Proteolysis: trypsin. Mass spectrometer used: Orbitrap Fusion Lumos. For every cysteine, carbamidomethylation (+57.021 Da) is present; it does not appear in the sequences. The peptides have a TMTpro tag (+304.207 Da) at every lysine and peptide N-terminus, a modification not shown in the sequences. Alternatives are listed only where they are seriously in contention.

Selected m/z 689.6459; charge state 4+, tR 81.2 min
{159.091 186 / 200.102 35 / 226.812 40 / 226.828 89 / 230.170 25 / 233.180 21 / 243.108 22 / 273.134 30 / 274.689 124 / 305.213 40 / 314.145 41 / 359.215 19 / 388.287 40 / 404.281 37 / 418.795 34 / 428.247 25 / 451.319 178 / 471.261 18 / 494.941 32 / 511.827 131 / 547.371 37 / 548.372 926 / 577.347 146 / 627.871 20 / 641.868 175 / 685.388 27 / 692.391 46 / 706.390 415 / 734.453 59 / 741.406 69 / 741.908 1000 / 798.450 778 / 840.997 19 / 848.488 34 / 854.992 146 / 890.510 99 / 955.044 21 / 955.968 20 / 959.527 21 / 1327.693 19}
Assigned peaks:
  451.319 y1 +K
  548.372 y2 +P
  274.689 y2^2+
  734.453 y3 +W
  848.488 y4 +N
  404.281 b1 +V
  418.795 b2^2+ +K
  511.827 b4^2+ +GE
  577.347 b5^2+ +M
  641.868 b6^2+ +E
  706.390 b7^2+ +E
  741.908 b8^2+ +A
  798.450 b9^2+ +L
  854.992 b10^2+ +I
  890.510 b11^2+ +A
  359.215 y3-17^2+
  959.527 y5-17
  685.388 p-17^4+
  200.102 int. AQ
  243.108 int. QN
  314.145 int. AQN
  159.091 immonium W
  305.213 whole tag
Hits:
* VKGEMEEALIAQNWPK: very high, 99%
Molecular formula: C106[13C]21H206N24[15N]6O34S
Theoretical neutral mass: 2754.5560 Da
Precursor mass error: -0.5 ppm
Backbone bonds with an ion: 14 of 15
Order not fixed by the main ion series: G3-E4